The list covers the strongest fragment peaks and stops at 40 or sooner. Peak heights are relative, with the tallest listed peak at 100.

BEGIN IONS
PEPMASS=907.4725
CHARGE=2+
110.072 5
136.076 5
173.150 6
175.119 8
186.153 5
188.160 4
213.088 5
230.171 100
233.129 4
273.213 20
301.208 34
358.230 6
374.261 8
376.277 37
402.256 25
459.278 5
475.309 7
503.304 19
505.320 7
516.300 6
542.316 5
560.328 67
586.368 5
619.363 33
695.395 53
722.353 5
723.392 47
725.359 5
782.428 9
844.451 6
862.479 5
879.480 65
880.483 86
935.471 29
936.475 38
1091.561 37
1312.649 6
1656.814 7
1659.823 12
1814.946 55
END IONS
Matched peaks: 376.277 (y1), 505.320 (y2), 619.363 (y4), 782.428 (y5), 879.480 (y6), 1091.561 (y8), 301.208 (b1), 402.256 (b2), 503.304 (b3), 560.328 (b4), 723.392 (b5), 935.471 (b7), 542.316 (b4-H2O), 273.213 (a1), 374.261 (a2), 475.309 (a3), 695.395 (a5), 213.088 (internal PD), 136.076 (Y immonium), 230.171 (intact tag)
Peptide: [TMT6plex]-ATTGYPDPYGGEK[TMT6plex]
Certainty: firm
Chemical formula: C76[13C]8H126N16[15N]2O26 | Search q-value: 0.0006 | Measured neutral mass: 1812.930 Da

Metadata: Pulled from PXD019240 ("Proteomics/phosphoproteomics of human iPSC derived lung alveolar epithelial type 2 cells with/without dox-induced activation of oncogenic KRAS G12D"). Sample organism: Homo sapiens. The sample: strain: iPSC line with NKX2-1 GFP and SFTPC tdTomato reporters; material: iPSC-derived alveolar epithelial type 2 cells; genotype: doxycycline-inducible KRAS G12D in AAVS1; extract: whole proteome; tmt mix: doxycycline vs vehicle. Protease: trypsin. The instrument used was Q Exactive HF-X. Multiply charged fragments may be listed at their singly charged m/z, since the data were charge-deconvoluted.